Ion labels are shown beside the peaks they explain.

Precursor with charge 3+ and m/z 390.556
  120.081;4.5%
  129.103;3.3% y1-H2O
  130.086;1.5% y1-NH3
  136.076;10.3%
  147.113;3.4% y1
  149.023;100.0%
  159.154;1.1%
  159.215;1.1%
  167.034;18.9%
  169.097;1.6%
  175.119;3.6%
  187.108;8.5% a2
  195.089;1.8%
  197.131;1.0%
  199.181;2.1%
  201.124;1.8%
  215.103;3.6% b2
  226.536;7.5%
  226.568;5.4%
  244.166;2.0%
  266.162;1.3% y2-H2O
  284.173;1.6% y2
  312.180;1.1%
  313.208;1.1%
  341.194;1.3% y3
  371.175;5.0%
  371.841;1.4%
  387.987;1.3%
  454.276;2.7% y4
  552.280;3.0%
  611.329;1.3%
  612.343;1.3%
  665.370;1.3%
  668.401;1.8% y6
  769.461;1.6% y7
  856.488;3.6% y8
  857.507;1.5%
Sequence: VDVSTTILGHK (0.90)
Modified residues: none; Molecular formula: C51H88N14O17; Monoisotopic mass: 1168.6452 Da; Bonds covered: 8 of 10; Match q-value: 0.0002; From protein: L-lactate dehydrogenase (cytochrome) (FOMPIDRAFT_70027, S8EGK0); Location: 56-66; Precursor neutral mass: 1168.646 Da

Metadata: Taxon: Fomitopsis pinicola. Proteins were proteolysed with trypsin. Spectra were acquired on Orbitrap Exploris 480.